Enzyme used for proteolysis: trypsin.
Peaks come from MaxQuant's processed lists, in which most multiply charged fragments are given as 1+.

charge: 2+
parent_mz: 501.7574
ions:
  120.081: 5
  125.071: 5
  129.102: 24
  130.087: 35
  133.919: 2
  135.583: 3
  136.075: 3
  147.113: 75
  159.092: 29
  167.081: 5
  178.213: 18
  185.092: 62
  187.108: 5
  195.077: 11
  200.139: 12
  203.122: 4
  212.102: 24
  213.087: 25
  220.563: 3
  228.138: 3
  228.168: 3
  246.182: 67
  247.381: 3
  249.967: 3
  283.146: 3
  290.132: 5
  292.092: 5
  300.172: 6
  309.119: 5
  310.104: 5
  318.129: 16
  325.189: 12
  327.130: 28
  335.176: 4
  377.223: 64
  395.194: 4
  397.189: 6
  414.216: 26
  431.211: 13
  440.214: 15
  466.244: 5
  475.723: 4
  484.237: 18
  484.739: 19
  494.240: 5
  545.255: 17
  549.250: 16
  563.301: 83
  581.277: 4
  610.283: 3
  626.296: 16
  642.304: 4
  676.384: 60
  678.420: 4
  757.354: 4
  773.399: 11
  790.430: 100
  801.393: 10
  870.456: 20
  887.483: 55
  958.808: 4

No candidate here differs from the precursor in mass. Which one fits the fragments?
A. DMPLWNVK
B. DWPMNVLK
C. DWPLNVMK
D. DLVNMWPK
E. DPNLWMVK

Answer: E, DPNLWMVK.

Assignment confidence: 0.99
Peak annotations:
790.430  y(6)
563.301  y(4)
147.113  y(1)
246.182  y(2)
377.223  y(3)
185.092  a(2)
676.384  y(5)
887.483  y(7)
130.087  y(1)-NH3
159.092  imm W
327.130  b(3)
414.216  NLW internal
213.087  b(2)
129.102  y(1)-H2O
212.102  PN internal
870.456  y(7)-NH3
545.255  NLWM internal
626.296  b(5)
318.129  WM internal
440.214  b(4)
431.211  LWM internal
325.189  PNL internal
195.077  b(2)-H2O
773.399  y(6)-NH3
300.172  LW internal
310.104  b(3)-NH3
309.119  b(3)-H2O
290.132  WM-CO internal
642.304  PNLWM internal